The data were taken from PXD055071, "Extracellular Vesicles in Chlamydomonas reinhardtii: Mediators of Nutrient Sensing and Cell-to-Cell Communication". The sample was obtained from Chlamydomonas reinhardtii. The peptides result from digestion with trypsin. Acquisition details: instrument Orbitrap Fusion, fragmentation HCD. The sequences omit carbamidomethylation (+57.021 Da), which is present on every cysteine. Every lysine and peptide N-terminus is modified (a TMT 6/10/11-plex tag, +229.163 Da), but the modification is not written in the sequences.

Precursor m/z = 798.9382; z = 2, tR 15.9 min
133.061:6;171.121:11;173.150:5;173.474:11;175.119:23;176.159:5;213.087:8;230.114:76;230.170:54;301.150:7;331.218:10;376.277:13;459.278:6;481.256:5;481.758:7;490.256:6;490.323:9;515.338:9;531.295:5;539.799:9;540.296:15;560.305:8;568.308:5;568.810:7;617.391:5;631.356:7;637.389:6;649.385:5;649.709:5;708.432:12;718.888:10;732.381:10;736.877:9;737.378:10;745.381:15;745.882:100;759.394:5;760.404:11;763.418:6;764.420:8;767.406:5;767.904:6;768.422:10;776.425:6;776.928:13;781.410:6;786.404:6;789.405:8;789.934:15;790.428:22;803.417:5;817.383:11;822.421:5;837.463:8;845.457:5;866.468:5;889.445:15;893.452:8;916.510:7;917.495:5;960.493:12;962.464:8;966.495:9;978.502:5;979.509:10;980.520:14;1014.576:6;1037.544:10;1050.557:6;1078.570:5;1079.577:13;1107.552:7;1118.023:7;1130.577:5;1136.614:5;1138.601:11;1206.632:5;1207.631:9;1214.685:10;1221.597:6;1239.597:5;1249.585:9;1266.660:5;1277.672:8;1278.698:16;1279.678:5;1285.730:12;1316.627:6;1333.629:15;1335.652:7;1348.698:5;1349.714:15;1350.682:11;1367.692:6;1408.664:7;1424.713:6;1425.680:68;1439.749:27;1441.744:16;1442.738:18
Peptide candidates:
- TQTAEEAFNK: 99%
PTMs: only the fixed ones
Formula: C64[13C]8H115N15[15N]2O23
Bonds covered: 9 of 9
Measured neutral mass: 1595.862 Da
Order not shown by the fragments: none
What each peak is: tag ion 230.170; b1 331.218; y1 376.277; b2 459.278; y2 490.323; b4 631.356; y3 637.389; y4 708.432; b5 760.404; precursor-18^2+ 789.934; precursor-17^2+ 790.428; y5 837.463; b6 889.445; b7 960.493; y6 966.495; y7 1037.544; b8 1107.552; y8 1138.601; b9 1221.597; y9 1266.660